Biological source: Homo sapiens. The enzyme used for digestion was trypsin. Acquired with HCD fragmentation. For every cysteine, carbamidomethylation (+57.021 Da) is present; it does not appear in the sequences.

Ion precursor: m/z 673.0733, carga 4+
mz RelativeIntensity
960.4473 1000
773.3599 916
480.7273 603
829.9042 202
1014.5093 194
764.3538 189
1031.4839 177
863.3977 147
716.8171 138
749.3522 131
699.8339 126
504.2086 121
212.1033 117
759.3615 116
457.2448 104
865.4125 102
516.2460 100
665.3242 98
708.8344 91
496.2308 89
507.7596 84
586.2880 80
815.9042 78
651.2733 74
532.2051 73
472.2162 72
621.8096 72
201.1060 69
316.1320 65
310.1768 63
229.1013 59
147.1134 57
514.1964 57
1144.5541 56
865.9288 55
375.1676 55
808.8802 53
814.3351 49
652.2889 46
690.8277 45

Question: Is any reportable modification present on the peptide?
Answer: The answer is no.

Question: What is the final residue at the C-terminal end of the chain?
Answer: K = lysine.

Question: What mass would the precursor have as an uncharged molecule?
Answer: 2688.264 Da, from (m/z − 1.00728) × 4.

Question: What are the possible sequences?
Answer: {"RHSDKYNIPMSSEIAPNYEFYK": 0.99}

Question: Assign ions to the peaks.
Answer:
147.1134  y1+
310.1768  y2+
457.2448  y3+
586.2880  y4+
749.3522  y5+
863.3977  y6+
960.4473  y7+
480.7273  y7++
1031.4839  y8+
516.2460  y8++
496.2308  b4+
1014.5093  b8+
507.7596  b8++
621.8096  b10++
665.3242  b11++
708.8344  b12++
773.3599  b13++
829.9042  b14++
865.4125  b15++
472.2162  y7-NH3++
699.8339  b12-H2O++
764.3538  b13-H2O++
201.1060  internal-PM-CO
212.1033  internal-PN
229.1013  internal-PM
316.1320  internal-PMS
375.1676  internal-PNY
504.2086  internal-PNYE
532.2051  internal-PMSSE
651.2733  internal-PNYEF

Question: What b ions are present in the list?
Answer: b4, b8, b10, b11, b12, b13, b14 and b15.